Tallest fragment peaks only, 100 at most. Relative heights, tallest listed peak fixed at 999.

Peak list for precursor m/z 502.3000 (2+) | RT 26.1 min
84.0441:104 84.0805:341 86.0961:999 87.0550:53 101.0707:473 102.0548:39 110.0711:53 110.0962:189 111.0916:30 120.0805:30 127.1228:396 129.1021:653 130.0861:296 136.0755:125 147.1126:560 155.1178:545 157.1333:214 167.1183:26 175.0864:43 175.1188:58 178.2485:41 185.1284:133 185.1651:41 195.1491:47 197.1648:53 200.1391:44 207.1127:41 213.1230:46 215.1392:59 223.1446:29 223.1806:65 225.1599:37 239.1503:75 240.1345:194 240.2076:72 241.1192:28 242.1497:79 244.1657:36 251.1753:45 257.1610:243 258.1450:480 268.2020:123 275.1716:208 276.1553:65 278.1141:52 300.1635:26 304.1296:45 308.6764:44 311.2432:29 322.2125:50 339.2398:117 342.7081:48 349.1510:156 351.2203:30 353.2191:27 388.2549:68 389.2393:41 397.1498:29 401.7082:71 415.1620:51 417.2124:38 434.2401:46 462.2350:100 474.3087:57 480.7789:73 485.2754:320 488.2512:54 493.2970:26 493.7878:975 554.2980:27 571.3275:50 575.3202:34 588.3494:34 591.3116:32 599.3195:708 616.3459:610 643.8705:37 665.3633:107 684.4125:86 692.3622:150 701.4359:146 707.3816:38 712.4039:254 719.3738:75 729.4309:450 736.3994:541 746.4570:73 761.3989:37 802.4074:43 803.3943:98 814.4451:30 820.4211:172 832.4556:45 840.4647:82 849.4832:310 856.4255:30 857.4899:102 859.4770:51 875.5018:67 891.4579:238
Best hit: (+26.02)-KLAYNIQK
Assignment confidence: fairly high
Monoisotopic mass: 1002.5862 Da | Mass error: -0.8 ppm | Matched intensity: 78% | Backbone bonds with an ion: 6 of 7 | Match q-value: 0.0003 | Organism: Prevotella intermedia
Annotated peaks:
immonium Q-17: 84.0441
immonium K-17: 84.0805
immonium L/I: 86.0961
immonium N: 87.0550
immonium Q: 101.0707
a1: 127.1228
y1-18: 129.1021
y1-17: 130.0861
immonium Y: 136.0755
y1: 147.1126
b1: 155.1178
internal-LA-28: 157.1333
internal-LA: 185.1284
a2: 240.2076
internal-IQ: 242.1497
b2-17: 251.1753
y2-18: 257.1610
y2-17: 258.1450
b2: 268.2020
y2: 275.1716
internal-YN: 278.1141
b5-17^2: 300.1635
b5^2: 308.6764
a3: 311.2432
b3-17: 322.2125
b3: 339.2398
internal-AYN: 349.1510
y3: 388.2549
internal-LAYN: 462.2350
b4-17: 485.2754
p-18^2: 493.2970
p-17^2: 493.7878
a5: 588.3494
b5-17: 599.3195
b5: 616.3459
y5: 665.3633
a6: 701.4359
b6-17: 712.4039
y6-17: 719.3738
b6: 729.4309
y6: 736.3994
y7-17: 832.4556
b7-17: 840.4647
y7: 849.4832
b7: 857.4899

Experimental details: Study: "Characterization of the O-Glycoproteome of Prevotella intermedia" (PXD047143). The material is from Prevotella intermedia ATCC 25611 = DSM 20706. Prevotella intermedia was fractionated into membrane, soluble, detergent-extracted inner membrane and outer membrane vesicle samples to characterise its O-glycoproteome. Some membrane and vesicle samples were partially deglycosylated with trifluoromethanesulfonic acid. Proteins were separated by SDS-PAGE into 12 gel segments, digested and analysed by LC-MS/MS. Experimental condition: strain: ATCC 25611. The proteins underwent trypsin digestion. Instrument: Orbitrap Fusion Lumos.